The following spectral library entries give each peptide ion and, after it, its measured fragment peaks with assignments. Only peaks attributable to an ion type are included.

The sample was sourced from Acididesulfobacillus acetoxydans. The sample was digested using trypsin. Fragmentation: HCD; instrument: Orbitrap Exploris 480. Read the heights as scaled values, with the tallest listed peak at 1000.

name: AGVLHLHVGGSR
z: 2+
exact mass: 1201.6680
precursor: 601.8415
#mass/charge | Int. | Annotation
110.072 | 425 | imm. H
175.121 | 208 | y(1)+
200.141 | 393 | a(3)+
228.136 | 1000 | b(3)+
376.197 | 131 | y(4)+
431.742 | 152 | y(8)++
478.278 | 82 | b(5)+
591.366 | 84 | b(6)+
592.839 | 170 | precursor-H2O++
612.325 | 431 | y(6)+
725.411 | 327 | y(7)+
862.479 | 238 | y(8)+
$$$$
Confidence in the match: probable, 90%

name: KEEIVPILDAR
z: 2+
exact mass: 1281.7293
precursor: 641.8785
#mass/charge | Int. | Annotation
101.108 | 66 | a(1)+
175.120 | 162 | y(1)+
240.137 | 120 | b(2)-H2O+
246.157 | 367 | y(2)+
258.148 | 82 | b(2)+
343.173 | 92 | y(3)-H2O+
369.179 | 67 | b(3)-H2O+
387.191 | 68 | b(3)+
456.265 | 81 | y(4)-H2O+
472.279 | 124 | a(4)+
500.273 | 61 | b(4)+
571.348 | 174 | a(5)+
599.343 | 302 | b(5)+
684.407 | 1000 | y(6)+
783.477 | 219 | y(7)+
896.560 | 134 | y(8)+
1025.604 | 301 | y(9)+
1037.594 | 91 | b(9)+
1154.652 | 309 | y(10)+
$$$$
Confidence in the match: confident, 99%

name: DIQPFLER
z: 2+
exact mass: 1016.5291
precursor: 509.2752
#mass/charge | Int. | Annotation
101.071 | 272 | imm. Q
120.082 | 195 | imm. F
175.120 | 351 | y(1)+
201.124 | 706 | a(2)+
229.118 | 115 | b(2)+
304.163 | 123 | y(2)+
386.212 | 211 | y(6)-H2O++
417.248 | 67 | y(3)+
564.313 | 108 | y(4)+
644.347 | 51 | y(5)-NH3+
661.370 | 1000 | y(5)+
772.408 | 94 | y(6)-NH3+
789.430 | 173 | y(6)+
$$$$
Confidence in the match: confident, 99%